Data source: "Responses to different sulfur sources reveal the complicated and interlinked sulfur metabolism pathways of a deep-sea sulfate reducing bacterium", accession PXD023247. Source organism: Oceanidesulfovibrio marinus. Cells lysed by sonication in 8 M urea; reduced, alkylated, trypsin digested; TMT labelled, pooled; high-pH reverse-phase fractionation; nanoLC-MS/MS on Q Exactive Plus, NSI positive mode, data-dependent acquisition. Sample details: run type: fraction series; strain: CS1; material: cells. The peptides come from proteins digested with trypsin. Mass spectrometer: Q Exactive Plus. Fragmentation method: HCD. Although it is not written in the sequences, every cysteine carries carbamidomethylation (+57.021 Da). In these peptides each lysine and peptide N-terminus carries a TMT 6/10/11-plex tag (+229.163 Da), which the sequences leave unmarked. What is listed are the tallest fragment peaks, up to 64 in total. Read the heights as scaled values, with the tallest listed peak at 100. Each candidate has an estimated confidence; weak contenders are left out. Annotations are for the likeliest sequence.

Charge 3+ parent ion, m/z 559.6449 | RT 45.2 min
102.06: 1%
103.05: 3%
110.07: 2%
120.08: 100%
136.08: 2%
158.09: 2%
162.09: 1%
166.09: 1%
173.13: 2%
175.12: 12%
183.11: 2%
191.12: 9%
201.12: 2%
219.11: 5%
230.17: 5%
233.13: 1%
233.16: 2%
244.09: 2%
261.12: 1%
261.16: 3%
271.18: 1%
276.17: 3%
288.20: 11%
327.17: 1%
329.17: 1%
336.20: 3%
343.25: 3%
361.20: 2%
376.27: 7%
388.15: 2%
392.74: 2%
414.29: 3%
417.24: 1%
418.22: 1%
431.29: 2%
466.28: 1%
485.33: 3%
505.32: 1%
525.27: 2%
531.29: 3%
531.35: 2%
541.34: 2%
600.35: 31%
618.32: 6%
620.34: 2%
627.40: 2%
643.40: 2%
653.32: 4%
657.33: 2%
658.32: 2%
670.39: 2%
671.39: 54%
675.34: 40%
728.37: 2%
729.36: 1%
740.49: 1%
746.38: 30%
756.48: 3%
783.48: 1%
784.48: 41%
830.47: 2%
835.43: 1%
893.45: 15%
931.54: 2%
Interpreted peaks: 175.12 y1, 288.20 y2, 417.24 y3, 531.29 y4, 618.32 y5, 675.34 y6, 746.38 y7, 893.45 y8, 343.25 b1, 414.29 b2, 485.33 b3, 600.35 b4, 671.39 b5, 784.48 b6, 931.54 b7, 158.09 y1-NH3, 271.18 y2-NH3, 657.33 y6-H2O, 658.32 y6-NH3, 329.17 y6-H2O++, 728.37 y7-H2O, 729.36 y7-NH3, 643.40 a5, 756.48 a6, 191.12 FA-CO internal, 219.11 FA internal, 233.16 LF-CO internal, 244.09 NE internal, 261.16 LF internal, 388.15 GSNE internal, 102.06 imm(E), 120.08 imm(F), 230.17 tag ion
Proposed sequence: LAADALFAGSNEIR (99%)
Elemental formula: C71[13C]4H122N19[15N]O23; Theoretical neutral mass: 1675.9096 Da; Precursor mass error: +1.9 ppm; Intensity explained: 87%; Bonds covered: 13 of 13; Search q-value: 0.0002